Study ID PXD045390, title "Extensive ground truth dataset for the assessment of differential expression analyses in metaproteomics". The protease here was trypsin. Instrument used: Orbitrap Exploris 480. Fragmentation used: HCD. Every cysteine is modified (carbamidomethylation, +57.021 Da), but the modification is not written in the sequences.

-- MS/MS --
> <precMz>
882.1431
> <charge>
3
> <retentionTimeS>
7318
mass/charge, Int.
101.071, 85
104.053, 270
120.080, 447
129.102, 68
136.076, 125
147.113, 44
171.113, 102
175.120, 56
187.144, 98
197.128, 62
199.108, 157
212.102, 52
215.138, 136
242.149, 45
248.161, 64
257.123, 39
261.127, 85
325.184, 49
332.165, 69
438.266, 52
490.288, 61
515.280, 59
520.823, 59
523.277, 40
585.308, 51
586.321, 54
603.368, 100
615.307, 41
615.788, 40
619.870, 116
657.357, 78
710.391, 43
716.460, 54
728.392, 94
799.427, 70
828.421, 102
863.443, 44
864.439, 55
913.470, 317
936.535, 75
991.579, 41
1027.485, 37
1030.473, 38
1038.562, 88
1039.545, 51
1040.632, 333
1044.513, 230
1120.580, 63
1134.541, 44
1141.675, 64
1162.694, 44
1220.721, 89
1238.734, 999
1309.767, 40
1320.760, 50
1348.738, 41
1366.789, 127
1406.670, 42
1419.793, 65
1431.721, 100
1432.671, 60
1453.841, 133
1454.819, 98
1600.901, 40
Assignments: 147.113 (y1 +K) | 248.161 (y2 +T) | 490.288 (y4 +LE) | 603.368 (y5 +I) | 716.460 (y6 +I) | 1040.632 (y9 +PNL) | 520.823 (y9++) | 1141.675 (y10 +T) | 1238.734 (y11 +P) | 619.870 (y11++) | 1309.767 (y12 +A) | 1366.789 (y13 +G) | 1453.841 (y14 +S) | 1600.901 (y15 +F) | 215.138 (b2 +IT) | 515.280 (b6) | 586.321 (b7 +A) | 657.357 (b8 +A) | 728.392 (b9 +A) | 799.427 (b10 +A) | 913.470 (b11 +N) | 1044.513 (b12 +M) | 1406.670 (b16) | 129.102 (y1-H2O) | 1220.721 (y11-H2O) | 197.128 (b2-H2O) | 710.391 (b9-H2O) | 1027.485 (b12-NH3) | 187.144 (a2) | 171.113 (internal VA) | 199.108 (internal PT) | 212.102 (internal PN) | 242.149 (internal VAA) | 257.123 (internal AAN) | 325.184 (internal PNL) | 104.053 (M immonium) | 120.080 (F immonium)
Candidates:
1. ITSGGVAAAANMFSGAPTPNLIILETK, probability 99%
Monoisotopic mass: 2643.3942 Da | Precursor error: +5.0 ppm | Share of listed intensity explained: 74% | Source protein: Pilus assembly protein (cpaE, Q1MMU7) | Residues: 66-92 | Precursor neutral mass: 2643.407 Da